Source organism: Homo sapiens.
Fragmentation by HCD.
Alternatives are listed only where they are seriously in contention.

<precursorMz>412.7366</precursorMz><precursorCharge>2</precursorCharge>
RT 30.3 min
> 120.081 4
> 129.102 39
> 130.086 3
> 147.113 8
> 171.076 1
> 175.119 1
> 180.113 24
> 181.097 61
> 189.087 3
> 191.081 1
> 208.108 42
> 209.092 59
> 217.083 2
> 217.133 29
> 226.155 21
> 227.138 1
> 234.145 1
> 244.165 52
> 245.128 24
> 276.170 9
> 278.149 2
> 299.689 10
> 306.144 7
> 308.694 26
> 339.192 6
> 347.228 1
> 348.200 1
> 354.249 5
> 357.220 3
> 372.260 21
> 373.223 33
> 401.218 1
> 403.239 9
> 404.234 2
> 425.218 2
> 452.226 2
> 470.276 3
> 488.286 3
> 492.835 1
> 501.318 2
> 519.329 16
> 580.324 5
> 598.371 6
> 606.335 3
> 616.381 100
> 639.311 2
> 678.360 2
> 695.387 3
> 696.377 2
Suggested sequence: (pyro)-QPPFKPK
Probability: 99%
Formula: C41H61N9O9; Precursor error: -0.7 ppm; Explained intensity: 80%; Protein: Protein kinase C alpha type (PRKCA, P17252); Observed mass: 823.459 Da
Matched peaks: 147.11 (y1), 244.17 (y2), 372.26 (y3), 519.33 (y4), 616.38 (y5), 308.69 (y5++), 357.22 (y6++), 209.09 (b2), 306.14 (b3), 678.36 (b6), 129.10 (y1-H2O), 130.09 (y1-NH3), 226.16 (y2-H2O), 227.14 (y2-NH3), 354.25 (y3-H2O), 501.32 (y4-H2O), 191.08 (b2-H2O), 181.10 (a2), 278.15 (a3), 217.13 (PF-CO internal), 245.13 (PF internal), 276.17 (FK internal), 373.22 (PFK internal), 470.28 (PPFK internal), 120.08 (F immonium)